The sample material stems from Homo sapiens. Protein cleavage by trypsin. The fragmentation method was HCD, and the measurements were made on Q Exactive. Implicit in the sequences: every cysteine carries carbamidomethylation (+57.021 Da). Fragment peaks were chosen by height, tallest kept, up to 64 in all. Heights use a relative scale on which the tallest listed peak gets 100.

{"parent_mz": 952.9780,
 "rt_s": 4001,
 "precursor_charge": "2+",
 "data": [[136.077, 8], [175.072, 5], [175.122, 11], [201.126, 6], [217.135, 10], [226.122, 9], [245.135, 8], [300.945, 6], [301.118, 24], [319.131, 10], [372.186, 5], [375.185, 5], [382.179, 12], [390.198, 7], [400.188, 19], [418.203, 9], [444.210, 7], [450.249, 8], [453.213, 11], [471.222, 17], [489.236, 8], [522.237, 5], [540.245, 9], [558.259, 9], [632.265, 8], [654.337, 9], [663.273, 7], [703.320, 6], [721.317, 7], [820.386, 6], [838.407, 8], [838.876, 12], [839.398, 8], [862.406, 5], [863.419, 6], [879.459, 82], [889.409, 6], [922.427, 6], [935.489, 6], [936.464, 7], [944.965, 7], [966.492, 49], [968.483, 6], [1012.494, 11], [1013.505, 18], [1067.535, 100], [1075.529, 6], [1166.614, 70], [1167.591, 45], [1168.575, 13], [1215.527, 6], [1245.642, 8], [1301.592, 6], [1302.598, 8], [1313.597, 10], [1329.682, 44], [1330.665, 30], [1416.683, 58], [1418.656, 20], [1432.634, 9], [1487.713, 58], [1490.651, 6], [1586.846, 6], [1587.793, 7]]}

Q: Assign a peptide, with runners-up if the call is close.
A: {"SSGSVASYVTSPQGFQFR": 0.99}

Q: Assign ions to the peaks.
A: 175.122: y1, 450.249: y3, 654.337: y5, 879.459: y7, 966.492: y8, 1067.535: y9, 1166.614: y10, 1329.682: y11, 1416.683: y12, 1487.713: y13, 1586.846: y14, 175.072: b2, 319.131: b4, 418.203: b5, 489.236: b6, 838.407: b9, 862.406: y7-NH3, 301.118: b4-H2O, 400.188: b5-H2O, 471.222: b6-H2O, 558.259: b7-H2O, 721.317: b8-H2O, 820.386: b9-H2O, 201.126: int. VT, 226.122: int. PQ, 136.077: imm. Y

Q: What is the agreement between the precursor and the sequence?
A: Calculated m/z: 952.9605; error: +18.4 ppm.